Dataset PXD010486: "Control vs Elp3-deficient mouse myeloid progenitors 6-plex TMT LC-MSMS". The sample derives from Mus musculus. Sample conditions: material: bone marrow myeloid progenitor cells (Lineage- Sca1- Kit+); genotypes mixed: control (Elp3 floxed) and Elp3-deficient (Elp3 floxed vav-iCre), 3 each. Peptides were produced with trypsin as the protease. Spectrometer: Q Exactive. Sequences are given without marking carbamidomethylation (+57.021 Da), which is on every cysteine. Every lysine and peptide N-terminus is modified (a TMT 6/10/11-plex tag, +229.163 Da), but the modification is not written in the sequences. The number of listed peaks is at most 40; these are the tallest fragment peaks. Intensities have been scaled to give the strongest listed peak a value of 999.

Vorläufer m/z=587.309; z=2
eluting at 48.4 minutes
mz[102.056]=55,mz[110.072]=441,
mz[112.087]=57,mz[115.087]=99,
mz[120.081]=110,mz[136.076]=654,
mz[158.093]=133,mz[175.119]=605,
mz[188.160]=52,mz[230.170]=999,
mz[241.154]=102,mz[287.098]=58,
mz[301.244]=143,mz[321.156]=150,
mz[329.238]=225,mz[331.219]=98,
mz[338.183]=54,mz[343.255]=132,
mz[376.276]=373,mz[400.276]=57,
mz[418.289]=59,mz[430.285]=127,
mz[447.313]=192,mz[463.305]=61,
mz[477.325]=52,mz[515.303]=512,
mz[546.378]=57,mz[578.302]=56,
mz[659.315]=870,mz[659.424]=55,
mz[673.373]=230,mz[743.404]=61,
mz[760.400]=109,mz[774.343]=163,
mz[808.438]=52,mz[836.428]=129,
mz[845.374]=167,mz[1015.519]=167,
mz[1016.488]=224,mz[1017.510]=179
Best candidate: VAN(deam)ASYYR, probability 0.99
Intensity explained: 65%
Bonds covered: 6 of 7
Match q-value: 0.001
Protein match: U2 snRNP-associated SURP motif-containing protein (U2surp, Q6NV83)
Neutral mass: 1172.603 Da
Stretches of unproven order: A4-S5
Assigned peaks:
ion	m/z
imm R-NH3	112.087
imm Y	136.076
y1-NH3	158.093
y1	175.119
cleaved tag	230.170
a1	301.244
y2-NH3	321.156
b1	329.238
y2	338.183
b2	400.276
b3	515.303
p-H2O++	578.302
y5	659.315
b5	673.373
y6	774.343
a6	808.438
b6	836.428
y7	845.374